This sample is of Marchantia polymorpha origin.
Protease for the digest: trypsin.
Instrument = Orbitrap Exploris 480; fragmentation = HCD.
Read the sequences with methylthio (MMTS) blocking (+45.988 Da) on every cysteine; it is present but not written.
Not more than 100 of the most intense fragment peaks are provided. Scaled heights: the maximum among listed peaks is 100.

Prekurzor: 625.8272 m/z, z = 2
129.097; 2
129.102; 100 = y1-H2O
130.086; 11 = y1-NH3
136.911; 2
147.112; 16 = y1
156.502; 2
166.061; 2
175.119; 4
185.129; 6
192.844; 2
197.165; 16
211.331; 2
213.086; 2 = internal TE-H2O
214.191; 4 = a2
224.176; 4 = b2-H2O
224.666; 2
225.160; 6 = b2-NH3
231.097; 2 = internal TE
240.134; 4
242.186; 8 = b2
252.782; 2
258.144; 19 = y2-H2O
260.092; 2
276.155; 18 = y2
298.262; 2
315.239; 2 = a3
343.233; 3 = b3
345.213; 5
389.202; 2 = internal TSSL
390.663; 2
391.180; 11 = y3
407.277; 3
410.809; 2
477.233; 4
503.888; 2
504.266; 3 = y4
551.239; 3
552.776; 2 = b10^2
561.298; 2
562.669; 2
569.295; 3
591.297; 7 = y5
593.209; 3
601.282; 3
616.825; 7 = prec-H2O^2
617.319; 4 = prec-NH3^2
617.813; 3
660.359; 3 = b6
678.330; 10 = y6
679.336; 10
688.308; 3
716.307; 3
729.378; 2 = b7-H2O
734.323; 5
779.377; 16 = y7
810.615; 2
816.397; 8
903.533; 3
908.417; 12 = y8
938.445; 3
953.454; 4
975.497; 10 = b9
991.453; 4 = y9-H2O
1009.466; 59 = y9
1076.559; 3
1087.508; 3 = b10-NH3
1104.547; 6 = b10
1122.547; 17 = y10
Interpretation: KITETSSLDEK (almost certain)
Calculated monoisotopic mass: 1249.6402 Da
Share of listed intensity explained: 74%
Bonds covered: 10 of 10
Observed mass: 1249.640 Da
Order taken from the database: none